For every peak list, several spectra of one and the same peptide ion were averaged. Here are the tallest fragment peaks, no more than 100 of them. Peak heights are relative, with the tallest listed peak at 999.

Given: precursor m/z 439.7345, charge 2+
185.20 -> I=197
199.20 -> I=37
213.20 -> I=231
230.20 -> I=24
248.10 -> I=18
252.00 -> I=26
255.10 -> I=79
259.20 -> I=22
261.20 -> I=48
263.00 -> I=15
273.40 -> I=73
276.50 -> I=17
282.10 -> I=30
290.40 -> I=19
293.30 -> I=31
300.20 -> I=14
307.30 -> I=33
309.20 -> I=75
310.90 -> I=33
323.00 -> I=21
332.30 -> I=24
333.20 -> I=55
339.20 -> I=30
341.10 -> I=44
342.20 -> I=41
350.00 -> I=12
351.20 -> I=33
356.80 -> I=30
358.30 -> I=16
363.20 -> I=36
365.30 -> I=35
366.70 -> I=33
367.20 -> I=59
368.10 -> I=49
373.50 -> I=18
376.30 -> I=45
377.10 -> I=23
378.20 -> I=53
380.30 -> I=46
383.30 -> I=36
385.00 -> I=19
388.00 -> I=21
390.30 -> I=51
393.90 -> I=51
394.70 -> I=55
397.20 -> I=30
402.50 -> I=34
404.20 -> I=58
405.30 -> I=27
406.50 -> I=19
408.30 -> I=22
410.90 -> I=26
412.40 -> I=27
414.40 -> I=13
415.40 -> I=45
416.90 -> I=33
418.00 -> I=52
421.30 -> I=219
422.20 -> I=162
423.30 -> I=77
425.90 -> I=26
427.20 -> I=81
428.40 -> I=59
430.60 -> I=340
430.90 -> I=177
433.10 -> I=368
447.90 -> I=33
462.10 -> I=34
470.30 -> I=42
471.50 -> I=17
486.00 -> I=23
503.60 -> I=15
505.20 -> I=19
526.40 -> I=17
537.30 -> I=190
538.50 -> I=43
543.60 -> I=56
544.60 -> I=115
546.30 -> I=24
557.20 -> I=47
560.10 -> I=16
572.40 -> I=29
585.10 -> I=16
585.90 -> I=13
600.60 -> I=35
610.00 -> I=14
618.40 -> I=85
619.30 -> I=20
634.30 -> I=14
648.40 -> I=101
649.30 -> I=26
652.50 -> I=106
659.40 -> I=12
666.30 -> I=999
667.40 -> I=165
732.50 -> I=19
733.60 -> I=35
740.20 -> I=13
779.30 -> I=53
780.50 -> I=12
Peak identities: 666.30 = y5 | 430.60 = prec-H2O^2 | 213.20 = b2 | 185.20 = a2 | 537.30 = y4 | 667.40 = y5 isotope | 648.40 = y5-H2O | 618.40 = b5 | 261.20 = y2 | 619.30 = b5 isotope
Assignment: VLEFENK, very strong, 99%
Theoretical neutral mass: 877.4545 Da | Explained intensity: 38%

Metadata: Taxonomy: Schizosaccharomyces pombe. Peptides were fragmented with CID. Fragment tolerance: 0.5 m/z.